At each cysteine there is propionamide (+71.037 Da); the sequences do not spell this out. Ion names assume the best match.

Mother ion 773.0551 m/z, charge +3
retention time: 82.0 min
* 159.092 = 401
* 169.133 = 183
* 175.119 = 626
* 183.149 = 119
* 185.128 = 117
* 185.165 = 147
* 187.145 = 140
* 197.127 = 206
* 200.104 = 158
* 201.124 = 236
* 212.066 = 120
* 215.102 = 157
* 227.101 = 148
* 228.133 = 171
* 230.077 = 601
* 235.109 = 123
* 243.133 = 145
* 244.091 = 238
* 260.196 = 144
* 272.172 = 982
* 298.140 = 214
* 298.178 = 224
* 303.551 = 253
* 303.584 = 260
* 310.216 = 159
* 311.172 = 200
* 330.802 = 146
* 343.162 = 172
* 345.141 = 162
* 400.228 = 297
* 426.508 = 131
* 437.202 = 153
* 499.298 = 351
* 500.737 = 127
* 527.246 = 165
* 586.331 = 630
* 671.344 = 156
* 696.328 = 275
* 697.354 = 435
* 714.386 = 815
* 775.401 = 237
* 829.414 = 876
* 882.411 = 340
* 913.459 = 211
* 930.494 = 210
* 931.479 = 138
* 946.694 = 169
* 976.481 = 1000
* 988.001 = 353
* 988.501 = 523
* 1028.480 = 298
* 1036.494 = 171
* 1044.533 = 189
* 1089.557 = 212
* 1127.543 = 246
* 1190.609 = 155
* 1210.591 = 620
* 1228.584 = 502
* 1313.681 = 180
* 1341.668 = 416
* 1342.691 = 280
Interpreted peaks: 175.119 [y1+ +R], 272.172 [y2+ +P], 400.228 [y3+ +Q], 499.298 [y4+ +V], 586.331 [y5+ +S], 714.386 [y6+ +Q], 829.414 [y7+ +D], 976.481 [y8+ +F], 1089.557 [y9+ +I], 1190.609 [y10+ +T], 930.494 [y15++], 988.001 [y16++ +D], 1044.533 [y17++ +I], 230.077 [b2+ +DN], 343.162 [b3+ +I], 913.459 [b7+], 1028.480 [b8+ +D], 1127.543 [b9+ +V], 1228.584 [b10+ +T], 1341.668 [b11+ +I], 671.344 [b11++], 697.354 [y6-NH3+], 212.066 [b2-H2O+], 1210.591 [b10-H2O+], 1313.681 [a11+], 201.124 [VT internal], 215.102 [DV internal], 228.133 [NI internal], 244.091 [DQ internal], 159.092 [immonium W], 988.501 [y16++ M+1]
Potential peptides:
1) DNIDWLRDVTIFDQSVQPR: 0.99
Explained intensity: 69% | Bond coverage: 15 of 18 | Protein match: Low-density lipoprotein receptor-related protein 2 (LRP2, F1N6H1) | Organism: Bos taurus | Precursor neutral mass: 2316.143 Da

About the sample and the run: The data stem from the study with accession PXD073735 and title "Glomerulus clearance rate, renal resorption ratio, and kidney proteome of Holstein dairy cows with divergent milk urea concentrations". Derived from Bos taurus. Recorded for this sample: strain: German Holstein; material: kidney cortex and medulla; medium: total mixed ration, 15% crude protein. Proteins were digested with trypsin. Mass spectrometer used: Q Exactive HF.